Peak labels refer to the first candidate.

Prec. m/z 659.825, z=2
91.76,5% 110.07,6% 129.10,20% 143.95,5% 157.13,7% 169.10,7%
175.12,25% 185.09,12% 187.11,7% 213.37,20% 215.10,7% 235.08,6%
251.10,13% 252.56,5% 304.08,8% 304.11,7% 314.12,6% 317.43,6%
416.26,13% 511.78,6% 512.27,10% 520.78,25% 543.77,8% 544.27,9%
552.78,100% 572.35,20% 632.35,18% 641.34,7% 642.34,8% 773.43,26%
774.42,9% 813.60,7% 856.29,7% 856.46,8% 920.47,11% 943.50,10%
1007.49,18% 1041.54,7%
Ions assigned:
mz,ion
175.12,y1 +R
416.26,y3 +QI
572.35,y5 +GV
773.43,y7 +NS
920.47,y8 +M[Oxidation]
1007.49,y9 +S
552.78,y10++ +P
215.10,b2 +VD
856.46,y8-CH4SO
943.50,y9-CH4SO
520.78,y10-CH4SO++
543.77,y10-H2O++
544.27,y10-NH3++
187.11,a2
185.09,int(PS)
235.08,int(SM[Oxidation])
Suggested sequence: VDPSM[Oxidation]NSGVQIR
How sure: firm
Mods: oxidation on M5 | Elemental formula: C53H91N17O20S | Explained intensity: 61% | Cleavages seen: 7 of 11 | Neutral mass: 1317.635 Da | Stretches of unproven order: V1-D2, N6-S7, G8-V9, Q10-I11

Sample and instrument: Species: Maribacter sp. MAR_2009_72. Experimental condition: strain: MAR_2009_72 (DSM 29384); material: cells; medium: HaHa_100V with 0.3 g/L casamino acids; treatment: galactose; dose: 2 g/L; time: harvest at OD600 0.25. Digest: trypsin. How were the spectra acquired? On Q Exactive HF, using HCD.